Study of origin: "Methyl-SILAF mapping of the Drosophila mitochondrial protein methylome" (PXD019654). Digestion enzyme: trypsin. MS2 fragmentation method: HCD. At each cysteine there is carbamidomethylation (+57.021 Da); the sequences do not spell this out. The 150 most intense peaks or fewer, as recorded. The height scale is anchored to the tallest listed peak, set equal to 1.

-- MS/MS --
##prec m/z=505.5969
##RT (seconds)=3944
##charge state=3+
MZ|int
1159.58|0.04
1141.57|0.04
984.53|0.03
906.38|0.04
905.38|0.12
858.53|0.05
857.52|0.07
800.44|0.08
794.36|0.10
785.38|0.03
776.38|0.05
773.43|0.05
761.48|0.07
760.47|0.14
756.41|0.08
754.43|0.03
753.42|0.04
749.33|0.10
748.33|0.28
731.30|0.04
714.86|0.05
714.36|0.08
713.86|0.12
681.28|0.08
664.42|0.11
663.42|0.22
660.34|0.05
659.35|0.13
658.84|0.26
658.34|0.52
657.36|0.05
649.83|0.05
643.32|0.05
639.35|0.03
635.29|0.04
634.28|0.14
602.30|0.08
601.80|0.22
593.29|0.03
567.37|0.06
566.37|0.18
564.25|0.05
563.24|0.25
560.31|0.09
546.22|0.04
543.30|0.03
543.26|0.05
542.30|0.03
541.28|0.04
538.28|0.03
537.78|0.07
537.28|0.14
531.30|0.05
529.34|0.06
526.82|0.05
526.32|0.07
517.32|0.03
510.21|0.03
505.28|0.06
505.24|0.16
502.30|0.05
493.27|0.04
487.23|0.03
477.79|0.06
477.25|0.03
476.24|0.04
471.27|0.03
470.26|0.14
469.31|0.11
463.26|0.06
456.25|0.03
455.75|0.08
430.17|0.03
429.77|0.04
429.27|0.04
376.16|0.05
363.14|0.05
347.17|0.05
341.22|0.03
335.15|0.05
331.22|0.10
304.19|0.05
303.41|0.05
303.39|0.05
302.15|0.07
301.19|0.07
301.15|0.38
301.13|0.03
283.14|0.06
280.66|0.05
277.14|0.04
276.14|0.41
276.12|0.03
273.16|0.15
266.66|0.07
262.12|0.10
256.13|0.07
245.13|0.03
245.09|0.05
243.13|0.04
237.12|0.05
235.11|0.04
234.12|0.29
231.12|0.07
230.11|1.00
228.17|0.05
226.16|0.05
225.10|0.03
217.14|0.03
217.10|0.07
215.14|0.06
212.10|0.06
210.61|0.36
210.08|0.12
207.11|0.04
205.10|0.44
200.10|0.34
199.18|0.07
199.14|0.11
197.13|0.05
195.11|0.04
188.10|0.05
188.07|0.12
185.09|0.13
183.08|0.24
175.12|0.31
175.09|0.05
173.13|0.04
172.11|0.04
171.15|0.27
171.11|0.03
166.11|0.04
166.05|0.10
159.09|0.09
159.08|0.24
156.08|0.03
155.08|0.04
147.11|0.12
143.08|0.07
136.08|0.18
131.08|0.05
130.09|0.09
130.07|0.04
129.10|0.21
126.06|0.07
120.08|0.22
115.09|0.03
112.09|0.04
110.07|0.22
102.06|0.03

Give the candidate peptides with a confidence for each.
  AQLEYHLEAERR (prob. 99%)

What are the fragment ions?
y1 = 175.12; y2 = 331.22; y2²⁺ = 166.11; y4 = 531.30; y6 = 773.43; y7²⁺ = 455.75; y8²⁺ = 537.28; y9²⁺ = 601.80; y10²⁺ = 658.34; b2 = 200.10; y5-NH3 = 643.32; y6-NH3 = 756.41; y9-NH3²⁺ = 593.29; y10-NH3²⁺ = 649.83; y11-NH3²⁺ = 713.86; b2-NH3 = 183.08; a2 = 172.11; int(EYH) = 430.17; int(LEYH) = 543.26; imm E = 102.06; imm H = 110.07; imm R-NH3 = 112.09; imm Y = 136.08; y7²⁺ M+1 = 456.25; y8²⁺ M+1 = 537.78; y8²⁺ M+2 = 538.28; y9²⁺ M+1 = 602.30; y10²⁺ M+1 = 658.84; y10²⁺ M+2 = 659.35; y11-NH3²⁺ M+1 = 714.36; y11-NH3²⁺ M+2 = 714.86

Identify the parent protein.
MICOS complex subunit Mic60 (Mitofilin, P91928), residues 435 to 446.

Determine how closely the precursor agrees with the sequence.
Calculated m/z: 505.5952; error: +3.4 ppm.

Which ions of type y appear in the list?
y1, y2, y4, y6, y7, y8, y9 and y10.

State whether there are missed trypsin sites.
1: after R11.